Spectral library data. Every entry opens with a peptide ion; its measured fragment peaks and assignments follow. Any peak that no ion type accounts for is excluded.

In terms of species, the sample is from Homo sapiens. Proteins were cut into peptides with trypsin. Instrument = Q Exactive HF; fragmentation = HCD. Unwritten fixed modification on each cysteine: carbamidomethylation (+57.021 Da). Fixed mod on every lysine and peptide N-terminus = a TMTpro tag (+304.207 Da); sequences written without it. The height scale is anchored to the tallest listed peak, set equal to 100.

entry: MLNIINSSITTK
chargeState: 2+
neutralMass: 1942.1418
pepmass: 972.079
peak_list:
- Mz: 663.383
  i: 100
  label: "b3"
- Mz: 436.255
  i: 83
  label: "b1"
- Mz: 776.468
  i: 83
  label: "b4"
- Mz: 451.321
  i: 78
  label: "y1"
- Mz: 653.417
  i: 67
  label: "y3"
- Mz: 940.564
  i: 57
  label: "y6"
- Mz: 889.552
  i: 56
  label: "b5"
- Mz: 305.215
  i: 49
  label: "cleaved tag"
- Mz: 1054.609
  i: 46
  label: "y7"
- Mz: 552.368
  i: 45
  label: "y2"
- Mz: 549.339
  i: 44
  label: "b2"
- Mz: 1167.694
  i: 32
  label: "y8"
- Mz: 963.570
  i: 26
  label: "precursor-NH3(2+)"
- Mz: 1003.594
  i: 26
  label: "b6"
- Mz: 748.473
  i: 25
  label: "a4"
- Mz: 408.260
  i: 23
  label: "a1"
- Mz: 853.534
  i: 22
  label: "y5"
- Mz: 1177.665
  i: 21
  label: "b8"
- Mz: 766.501
  i: 19
  label: "y4"
- Mz: 1090.627
  i: 13
  label: "b7"
- Mz: 1159.647
  i: 12
  label: "b8-H2O"
- Mz: 1394.820
  i: 12
  label: "y10"
- Mz: 1272.733
  i: 12
  label: "b9-H2O"
- Mz: 1280.780
  i: 9
  label: "y9"
- Mz: 1290.748
  i: 9
  label: "b9"
- Mz: 521.346
  i: 8
  label: "a2"
- Mz: 228.135
  i: 8
  label: "int(LN)"
- Mz: 1391.788
  i: 7
  label: "b10"
- Mz: 1507.910
  i: 7
  label: "y11"
- Mz: 963.080
  i: 7
  label: "precursor-H2O(2+)"
- Mz: 341.218
  i: 5
  label: "int(LNI)"
- Mz: 1037.589
  i: 5
  label: "y7-NH3"
- Mz: 1072.619
  i: 4
  label: "b7-H2O"
- Mz: 1474.827
  i: 4
  label: "b11-H2O"
- Mz: 1492.835
  i: 4
  label: "b11"
Conf.: 99%

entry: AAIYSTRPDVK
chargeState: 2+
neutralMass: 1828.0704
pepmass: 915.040
peak_list:
- Mz: 1279.697
  i: 100
  label: "b9"
- Mz: 376.252
  i: 67
  label: "b1"
- Mz: 550.389
  i: 63
  label: "y2"
- Mz: 640.353
  i: 59
  label: "b9(2+)"
- Mz: 447.289
  i: 55
  label: "b2"
- Mz: 560.373
  i: 52
  label: "b3"
- Mz: 762.469
  i: 50
  label: "y4"
- Mz: 906.535
  i: 44
  label: "precursor-NH3(2+)"
- Mz: 1453.837
  i: 42
  label: "y10"
- Mz: 305.214
  i: 38
  label: "cleaved tag"
- Mz: 1269.713
  i: 37
  label: "y8"
- Mz: 451.320
  i: 37
  label: "y1"
- Mz: 1067.620
  i: 28
  label: "b7"
- Mz: 723.436
  i: 21
  label: "b4"
- Mz: 1382.800
  i: 21
  label: "y9"
- Mz: 348.257
  i: 21
  label: "a1"
- Mz: 1106.653
  i: 21
  label: "y7"
- Mz: 906.045
  i: 15
  label: "precursor-H2O(2+)"
- Mz: 1378.762
  i: 12
  label: "b10"
- Mz: 1050.601
  i: 11
  label: "b7-NH3"
- Mz: 1019.616
  i: 10
  label: "y6"
- Mz: 689.890
  i: 8
  label: "b10(2+)"
- Mz: 532.379
  i: 8
  label: "a3"
- Mz: 1252.686
  i: 7
  label: "y8-NH3"
- Mz: 810.467
  i: 6
  label: "b5"
- Mz: 1039.621
  i: 6
  label: "a7"
- Mz: 1262.678
  i: 6
  label: "b9-NH3"
- Mz: 534.314
  i: 6
  label: "b7(2+)"
- Mz: 1089.627
  i: 6
  label: "y7-NH3"
- Mz: 419.295
  i: 6
  label: "a2"
- Mz: 918.573
  i: 5
  label: "y5"
- Mz: 744.459
  i: 5
  label: "y4-H2O"
- Mz: 695.441
  i: 4
  label: "a4"
- Mz: 911.511
  i: 4
  label: "b6"
Conf.: 99%

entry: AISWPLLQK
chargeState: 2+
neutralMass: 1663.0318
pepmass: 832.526
peak_list:
- Mz: 902.601
  i: 100
  label: "y5"
- Mz: 376.252
  i: 79
  label: "b1"
- Mz: 451.320
  i: 68
  label: "y1"
- Mz: 576.369
  i: 64
  label: "b3"
- Mz: 489.336
  i: 53
  label: "b2"
- Mz: 762.448
  i: 46
  label: "b4"
- Mz: 579.379
  i: 38
  label: "y2"
- Mz: 305.214
  i: 34
  label: "cleaved tag"
- Mz: 692.464
  i: 29
  label: "y3"
- Mz: 734.453
  i: 29
  label: "a4"
- Mz: 744.437
  i: 27
  label: "b4-H2O"
- Mz: 972.586
  i: 19
  label: "b6"
- Mz: 558.358
  i: 18
  label: "b3-H2O"
- Mz: 348.257
  i: 18
  label: "a1"
- Mz: 1175.713
  i: 16
  label: "y7"
- Mz: 1088.682
  i: 13
  label: "y6"
- Mz: 1085.671
  i: 12
  label: "b7"
- Mz: 562.352
  i: 11
  label: "y2-NH3"
- Mz: 461.341
  i: 9
  label: "a2"
- Mz: 452.285
  i: 8
  label: "int(PLLQ)"
- Mz: 805.548
  i: 7
  label: "y4"
- Mz: 1213.726
  i: 7
  label: "b8"
- Mz: 211.145
  i: 7
  label: "int(PL)"
- Mz: 1288.804
  i: 6
  label: "y8"
- Mz: 548.373
  i: 5
  label: "a3"
- Mz: 944.587
  i: 5
  label: "a6"
- Mz: 885.575
  i: 4
  label: "y5-NH3"
- Mz: 324.229
  i: 4
  label: "int(PLL)"
- Mz: 183.149
  i: 4
  label: "int(PL-CO)"
- Mz: 561.369
  i: 4
  label: "y2-H2O"
- Mz: 841.492
  i: 3
  label: "b5-H2O"
- Mz: 159.092
  i: 3
  label: "W immonium"
- Mz: 824.018
  i: 2
  label: "precursor-NH3(2+)"
Conf.: 99%

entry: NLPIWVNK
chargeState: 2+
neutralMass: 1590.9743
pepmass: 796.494
peak_list:
- Mz: 419.257
  i: 100
  label: "b1"
- Mz: 532.342
  i: 76
  label: "b2"
- Mz: 565.364
  i: 52
  label: "y2"
- Mz: 451.320
  i: 44
  label: "y1"
- Mz: 1060.648
  i: 39
  label: "y6"
- Mz: 504.347
  i: 36
  label: "a2"
- Mz: 850.512
  i: 34
  label: "y4"
- Mz: 742.479
  i: 32
  label: "b4"
- Mz: 664.432
  i: 32
  label: "y3"
- Mz: 305.214
  i: 28
  label: "cleaved tag"
- Mz: 928.559
  i: 23
  label: "b5"
- Mz: 1027.625
  i: 15
  label: "b6"
- Mz: 714.487
  i: 12
  label: "a4"
- Mz: 397.223
  i: 10
  label: "int(PIW)"
- Mz: 629.394
  i: 10
  label: "b3"
- Mz: 900.561
  i: 9
  label: "a5"
- Mz: 391.263
  i: 9
  label: "a1"
- Mz: 211.144
  i: 7
  label: "int(LP)"
- Mz: 1141.663
  i: 7
  label: "b7"
- Mz: 496.291
  i: 6
  label: "int(PIWV)"
- Mz: 159.092
  i: 6
  label: "W immonium"
- Mz: 548.335
  i: 5
  label: "y2-NH3"
- Mz: 1173.724
  i: 5
  label: "y7"
- Mz: 1043.630
  i: 5
  label: "y6-NH3"
- Mz: 183.149
  i: 5
  label: "int(LP-CO)"
- Mz: 833.487
  i: 4
  label: "y4-NH3"
- Mz: 963.594
  i: 4
  label: "y5"
- Mz: 788.482
  i: 3
  label: "precursor-NH3(2+) iso1"
- Mz: 510.311
  i: 3
  label: "int(LPIW)"
- Mz: 787.983
  i: 2
  label: "precursor-NH3(2+)"
- Mz: 610.332
  i: 2
  label: "int(PIWVN)"
- Mz: 725.448
  i: 2
  label: "b4-NH3"
Conf.: 99%

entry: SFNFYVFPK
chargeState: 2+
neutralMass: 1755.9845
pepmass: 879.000
peak_list:
- Mz: 548.373
  i: 100
  label: "y2"
- Mz: 963.491
  i: 45
  label: "b5"
- Mz: 1062.560
  i: 38
  label: "b6"
- Mz: 800.427
  i: 37
  label: "b4"
- Mz: 695.442
  i: 34
  label: "y3"
- Mz: 653.358
  i: 24
  label: "b3"
- Mz: 451.320
  i: 24
  label: "y1"
- Mz: 392.247
  i: 18
  label: "b1"
- Mz: 1209.628
  i: 16
  label: "b7"
- Mz: 305.214
  i: 15
  label: "cleaved tag"
- Mz: 772.434
  i: 15
  label: "a4"
- Mz: 935.496
  i: 13
  label: "a5"
- Mz: 539.315
  i: 10
  label: "b2"
- Mz: 1034.564
  i: 7
  label: "a6"
- Mz: 794.512
  i: 7
  label: "y4"
- Mz: 136.076
  i: 6
  label: "Y immonium"
- Mz: 120.081
  i: 6
  label: "F immonium"
- Mz: 1181.635
  i: 5
  label: "a7"
- Mz: 511.321
  i: 5
  label: "a2"
- Mz: 957.576
  i: 5
  label: "y5"
- Mz: 364.251
  i: 4
  label: "a1"
- Mz: 425.182
  i: 4
  label: "int(NFY)"
- Mz: 625.362
  i: 3
  label: "a3"
- Mz: 262.119
  i: 3
  label: "int(FN)"
- Mz: 677.431
  i: 3
  label: "y3-H2O"
- Mz: 521.306
  i: 3
  label: "b2-H2O"
- Mz: 311.139
  i: 2
  label: "int(FY)"
- Mz: 1045.535
  i: 2
  label: "b6-NH3"
- Mz: 1104.641
  i: 2
  label: "y6"
- Mz: 946.469
  i: 2
  label: "b5-NH3"
- Mz: 409.187
  i: 2
  label: "int(FNF)"
- Mz: 870.488
  i: 2
  label: "precursor-NH3(2+)"
- Mz: 1218.685
  i: 2
  label: "y7"
- Mz: 572.251
  i: 1
  label: "int(FNFY)"
- Mz: 1192.605
  i: 1
  label: "b7-NH3"
- Mz: 1044.543
  i: 1
  label: "b6-H2O"
Conf.: 99%

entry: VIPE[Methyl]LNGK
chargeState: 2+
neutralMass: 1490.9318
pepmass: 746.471
peak_list:
- Mz: 404.283
  i: 100
  label: "b1"
- Mz: 517.367
  i: 70
  label: "b2"
- Mz: 975.581
  i: 68
  label: "y6"
- Mz: 305.214
  i: 25
  label: "cleaved tag"
- Mz: 376.288
  i: 23
  label: "a1"
- Mz: 508.342
  i: 18
  label: "y2"
- Mz: 622.385
  i: 17
  label: "y3"
- Mz: 451.320
  i: 13
  label: "y1"
- Mz: 1088.667
  i: 12
  label: "y7"
- Mz: 735.469
  i: 10
  label: "y4"
- Mz: 489.373
  i: 9
  label: "a2"
- Mz: 757.479
  i: 8
  label: "b4"
- Mz: 958.558
  i: 8
  label: "y6-NH3"
- Mz: 241.118
  i: 7
  label: "int(PE[Methyl])"
- Mz: 878.526
  i: 4
  label: "y5"
- Mz: 354.203
  i: 4
  label: "int(IPE[Methyl])"
- Mz: 984.604
  i: 4
  label: "b6"
- Mz: 957.566
  i: 4
  label: "y6-H2O"
- Mz: 870.565
  i: 3
  label: "b5"
- Mz: 605.359
  i: 3
  label: "y3-NH3"
- Mz: 729.485
  i: 2
  label: "a4"
- Mz: 183.150
  i: 2
  label: "int(IP-CO)"
- Mz: 544.837
  i: 2
  label: "y7(2+)"
- Mz: 468.246
  i: 2
  label: "int(PE[Methyl]LN)"
- Mz: 213.124
  i: 2
  label: "int(PE[Methyl]-CO)"
- Mz: 488.295
  i: 2
  label: "y6(2+)"
- Mz: 737.967
  i: 2
  label: "precursor-NH3(2+)"
- Mz: 211.144
  i: 1
  label: "int(IP)"
- Mz: 614.420
  i: 1
  label: "b3"
- Mz: 525.267
  i: 1
  label: "int(PE[Methyl]LNG)"
Conf.: 90%